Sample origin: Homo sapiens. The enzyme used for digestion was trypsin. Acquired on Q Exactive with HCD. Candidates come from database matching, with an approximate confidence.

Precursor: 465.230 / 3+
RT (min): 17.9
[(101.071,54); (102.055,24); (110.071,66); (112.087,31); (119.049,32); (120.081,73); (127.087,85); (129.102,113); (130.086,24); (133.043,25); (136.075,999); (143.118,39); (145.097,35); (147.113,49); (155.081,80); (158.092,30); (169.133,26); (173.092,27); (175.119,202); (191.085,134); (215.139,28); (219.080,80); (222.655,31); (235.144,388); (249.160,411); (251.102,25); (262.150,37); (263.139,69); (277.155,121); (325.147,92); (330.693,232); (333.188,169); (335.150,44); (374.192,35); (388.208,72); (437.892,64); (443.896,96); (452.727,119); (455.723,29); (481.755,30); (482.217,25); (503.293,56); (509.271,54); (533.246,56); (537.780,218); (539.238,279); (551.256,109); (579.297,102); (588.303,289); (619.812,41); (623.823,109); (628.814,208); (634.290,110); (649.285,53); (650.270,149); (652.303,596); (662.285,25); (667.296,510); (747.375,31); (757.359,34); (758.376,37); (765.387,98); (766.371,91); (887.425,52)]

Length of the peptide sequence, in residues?
It has 12 residues.

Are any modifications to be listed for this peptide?
Yes. Reportable: oxidation on M1.

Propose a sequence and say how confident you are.
M(ox)ATGIEDSELRR
Assignment confidence: 99%

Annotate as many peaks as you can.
{"y1": 175.119, "y3++": 222.655, "y5++": 330.693, "y6++": 388.208, "y7++": 452.727, "y8++": 509.271, "y9++": 537.780, "y10++": 588.303, "y11++": 623.823, "b2": 219.080, "y1-NH3": 158.092, "y6-NH3": 758.376, "y7-NH3": 887.425, "y10-H2O++": 579.297, "b2-CH4SO": 155.081, "a2": 191.085, "precursor-CH4SO+++": 443.896, "imm. E": 102.055, "imm. R-NH3": 112.087}

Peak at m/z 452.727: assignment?
The annotation at m/z 452.727 is y7++, which stands for the last 7 residues (EDSELRR), charge 2+.

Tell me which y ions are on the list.
y1, y3, y5, y6, y7, y8, y9, y10 and y11.

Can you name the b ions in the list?
b2.

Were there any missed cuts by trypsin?
Missed after R11; count 1.